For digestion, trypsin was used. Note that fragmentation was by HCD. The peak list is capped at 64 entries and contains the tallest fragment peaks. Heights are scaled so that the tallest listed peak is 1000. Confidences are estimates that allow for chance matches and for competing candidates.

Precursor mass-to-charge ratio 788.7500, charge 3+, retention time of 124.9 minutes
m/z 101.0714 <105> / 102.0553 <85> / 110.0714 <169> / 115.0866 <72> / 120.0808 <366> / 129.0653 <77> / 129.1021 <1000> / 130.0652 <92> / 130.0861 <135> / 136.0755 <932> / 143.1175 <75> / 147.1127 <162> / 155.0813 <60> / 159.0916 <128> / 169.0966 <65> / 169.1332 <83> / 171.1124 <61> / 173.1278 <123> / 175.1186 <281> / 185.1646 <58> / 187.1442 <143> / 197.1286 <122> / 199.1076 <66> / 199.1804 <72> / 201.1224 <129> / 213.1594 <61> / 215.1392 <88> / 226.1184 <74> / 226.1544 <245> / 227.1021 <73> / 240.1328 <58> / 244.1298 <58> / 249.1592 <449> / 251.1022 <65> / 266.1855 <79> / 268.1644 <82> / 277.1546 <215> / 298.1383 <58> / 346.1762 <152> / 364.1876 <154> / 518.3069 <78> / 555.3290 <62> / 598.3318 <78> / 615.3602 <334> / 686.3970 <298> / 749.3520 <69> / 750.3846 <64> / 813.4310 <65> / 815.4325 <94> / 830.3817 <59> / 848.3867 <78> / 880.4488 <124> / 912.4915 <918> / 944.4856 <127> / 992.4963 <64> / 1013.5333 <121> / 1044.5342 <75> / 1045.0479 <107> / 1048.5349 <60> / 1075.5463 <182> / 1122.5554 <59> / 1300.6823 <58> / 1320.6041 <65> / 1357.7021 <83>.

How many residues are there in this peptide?
The peptide has 20 residues.

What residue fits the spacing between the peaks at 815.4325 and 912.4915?
The match is proline (P): gap 97.0590, residue mass 97.0528.

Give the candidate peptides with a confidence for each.
IYSLKIEC[+57.0215]GPKYPEAPPFVR (confident, 99%)

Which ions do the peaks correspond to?
  136.08 imm. Y
  912.49 y8
  249.16 a2
  120.08 imm. F
  615.36 y5
  686.40 y6
  175.12 y1
  226.15 PK internal
  277.15 b2
  1075.55 y9
  364.19 b3
  346.18 b3-H2O
  201.12 SL internal
  944.49 y16++
  880.45 y15++
  173.13 SL-CO internal
  815.43 y7
  102.06 imm. E
  1357.70 y12
  598.33 y5-NH3
  518.31 y4
  1044.53 y18++
  227.10 PE internal
  199.11 PE-CO internal
  169.10 AP internal
  251.10 YS internal
  750.38 y13-H2O++
  155.08 GP internal
  1300.68 y11
  298.14 PEA internal

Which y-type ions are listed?
y1, y4, y5, y6, y7, y8, y9, y11, y12, y15, y16 and y18.

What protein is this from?
Ubiquitin-conjugating enzyme E2 variant 1 (UBE2V1, Q13404), residues 64 to 83.

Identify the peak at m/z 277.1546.
The ion observed at m/z 277.1546 is b2. It represents the first 2 residues (IY), charge 1+.

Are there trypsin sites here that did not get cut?
Cleavage was missed after K5 and K11, for a total of 2.